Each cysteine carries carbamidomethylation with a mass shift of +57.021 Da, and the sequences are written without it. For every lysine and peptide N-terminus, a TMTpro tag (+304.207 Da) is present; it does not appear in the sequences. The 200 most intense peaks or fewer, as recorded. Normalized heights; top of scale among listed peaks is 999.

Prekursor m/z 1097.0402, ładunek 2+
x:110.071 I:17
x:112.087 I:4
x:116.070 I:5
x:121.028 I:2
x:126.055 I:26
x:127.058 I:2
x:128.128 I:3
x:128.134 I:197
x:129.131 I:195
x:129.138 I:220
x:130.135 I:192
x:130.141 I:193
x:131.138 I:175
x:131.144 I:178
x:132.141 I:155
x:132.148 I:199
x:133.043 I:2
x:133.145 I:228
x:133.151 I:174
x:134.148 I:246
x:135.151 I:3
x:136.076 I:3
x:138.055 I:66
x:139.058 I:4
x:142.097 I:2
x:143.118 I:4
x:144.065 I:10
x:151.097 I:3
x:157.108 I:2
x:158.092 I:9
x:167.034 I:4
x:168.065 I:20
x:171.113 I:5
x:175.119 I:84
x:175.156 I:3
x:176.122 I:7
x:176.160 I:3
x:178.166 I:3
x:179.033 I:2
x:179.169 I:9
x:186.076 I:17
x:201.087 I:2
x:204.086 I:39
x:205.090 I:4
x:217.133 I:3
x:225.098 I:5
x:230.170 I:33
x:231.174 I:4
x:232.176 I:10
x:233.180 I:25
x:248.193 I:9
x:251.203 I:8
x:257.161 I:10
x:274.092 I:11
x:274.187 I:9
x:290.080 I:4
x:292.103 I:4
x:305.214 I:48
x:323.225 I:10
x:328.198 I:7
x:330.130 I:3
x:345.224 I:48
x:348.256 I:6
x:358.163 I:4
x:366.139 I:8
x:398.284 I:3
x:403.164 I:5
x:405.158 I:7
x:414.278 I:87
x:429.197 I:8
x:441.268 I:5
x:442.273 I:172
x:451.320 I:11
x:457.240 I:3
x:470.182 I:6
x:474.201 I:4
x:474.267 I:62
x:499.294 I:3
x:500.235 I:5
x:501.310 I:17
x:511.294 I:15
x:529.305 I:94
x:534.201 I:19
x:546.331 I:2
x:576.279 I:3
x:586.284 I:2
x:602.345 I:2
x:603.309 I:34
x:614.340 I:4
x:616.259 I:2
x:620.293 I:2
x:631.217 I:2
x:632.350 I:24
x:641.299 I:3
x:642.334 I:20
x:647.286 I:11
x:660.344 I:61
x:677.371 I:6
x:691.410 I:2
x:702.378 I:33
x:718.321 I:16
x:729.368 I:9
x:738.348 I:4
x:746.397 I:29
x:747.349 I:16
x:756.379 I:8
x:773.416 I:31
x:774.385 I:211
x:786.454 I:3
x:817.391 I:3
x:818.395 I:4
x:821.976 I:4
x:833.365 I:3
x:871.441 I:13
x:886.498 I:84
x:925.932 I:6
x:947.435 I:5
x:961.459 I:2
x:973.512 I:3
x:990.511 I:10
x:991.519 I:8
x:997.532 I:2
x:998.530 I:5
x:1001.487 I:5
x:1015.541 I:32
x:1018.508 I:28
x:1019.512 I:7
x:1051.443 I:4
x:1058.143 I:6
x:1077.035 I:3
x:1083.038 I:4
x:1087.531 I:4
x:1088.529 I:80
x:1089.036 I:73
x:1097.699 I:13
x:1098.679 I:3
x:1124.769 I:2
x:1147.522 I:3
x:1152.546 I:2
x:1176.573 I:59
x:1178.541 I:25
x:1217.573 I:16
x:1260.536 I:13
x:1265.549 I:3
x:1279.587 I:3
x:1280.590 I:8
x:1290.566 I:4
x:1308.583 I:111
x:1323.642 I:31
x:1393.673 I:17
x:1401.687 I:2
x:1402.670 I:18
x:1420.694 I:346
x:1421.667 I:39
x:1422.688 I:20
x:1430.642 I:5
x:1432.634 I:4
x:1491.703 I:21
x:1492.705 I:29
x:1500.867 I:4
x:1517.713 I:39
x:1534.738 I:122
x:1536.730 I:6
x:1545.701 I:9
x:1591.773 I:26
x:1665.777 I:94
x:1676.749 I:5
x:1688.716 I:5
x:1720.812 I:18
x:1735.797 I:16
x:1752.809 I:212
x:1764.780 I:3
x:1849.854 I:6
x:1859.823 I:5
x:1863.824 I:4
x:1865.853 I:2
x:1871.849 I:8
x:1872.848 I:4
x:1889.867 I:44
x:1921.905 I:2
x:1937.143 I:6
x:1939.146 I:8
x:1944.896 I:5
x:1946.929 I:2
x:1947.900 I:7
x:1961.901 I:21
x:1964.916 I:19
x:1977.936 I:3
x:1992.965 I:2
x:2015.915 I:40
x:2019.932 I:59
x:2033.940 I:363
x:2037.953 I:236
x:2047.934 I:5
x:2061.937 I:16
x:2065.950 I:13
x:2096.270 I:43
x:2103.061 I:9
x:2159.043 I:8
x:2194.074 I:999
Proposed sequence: HSMNPFCEIAVEEAVR
Confidence: secure
PTMs: only the fixed ones
Formula: C88[13C]7H150N24[15N]2O29S2
Calculated monoisotopic mass: 2192.0679 Da
Bond coverage: 15 of 15
Protein match: Electron transfer flavoprotein subunit beta (Etfb, Q68FU3)
Species: Rattus norvegicus
Observed mass: 2192.066 Da
Order not shown by the fragments: none
What each peak is: imm H at 110.071 | imm R-NH3 at 112.087 | tag reporter at 128.128 | tag reporter at 128.134 | tag reporter at 129.131 | tag reporter at 129.138 | tag reporter at 130.135 | tag reporter at 130.141 | tag reporter at 131.138 | tag reporter at 131.144 | tag reporter at 132.141 | tag reporter at 132.148 | imm C(cam) at 133.043 | tag reporter at 133.145 | tag reporter at 133.151 | tag reporter at 134.148 | tag reporter at 135.151 | y(1)-H2O at 157.108 | y(1)-NH3 at 158.092 | y(1) at 175.119 | y(1) isotope at 176.122 | y(2)-NH3 at 257.161 | y(2) at 274.187 | cleaved tag at 305.214 | y(3)-NH3 at 328.198 | internal EEA at 330.130 | y(3) at 345.224 | internal VEE at 358.163 | internal CEI at 403.164 | internal PFC at 405.158 | a(1) at 414.278 | internal AVEE at 429.197 | b(1) at 442.273 | y(4)-NH3 at 457.240 | internal CEIA at 474.201 | y(4) at 474.267 | a(2) at 501.310 | b(2)-H2O at 511.294 | b(2) at 529.305 | internal PFCE at 534.201 | y(5)-NH3 at 586.284 | y(5) at 603.309 | a(3) at 632.350 | b(3)-H2O at 642.334 | internal PFCEI at 647.286 | b(3) at 660.344 | y(6) at 702.378 | internal PFCEIA at 718.321 | a(4) at 746.397 | b(4)-H2O at 756.379 | y(7) at 773.416 | b(4) at 774.385 | b(5) at 871.441 | y(8) at 886.498 | a(6) at 990.511 | a(6) isotope at 991.519 | y(9)-H2O at 997.532 | b(6)-NH3 at 1001.487 | y(9) at 1015.541 | b(6) at 1018.508 | b(6) isotope at 1019.512 | prec-NH3++ at 1088.529 | prec-NH3++ isotope at 1089.036 | b(7) at 1178.541 | b(8)-NH3 at 1290.566 | y(12)-H2O at 1401.687 | b(10) at 1491.703 | b(10) isotope at 1492.705

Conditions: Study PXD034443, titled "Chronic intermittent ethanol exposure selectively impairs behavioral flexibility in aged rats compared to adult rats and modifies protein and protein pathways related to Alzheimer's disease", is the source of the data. Species sampled: Rattus norvegicus. The sample: material: hippocampus; time: aged (70 weeks old at start); tmt mix: ethanol gavage and water gavage rats; fraction: 21. Cleaved with trypsin. Mass spectrometer: Q Exactive HF.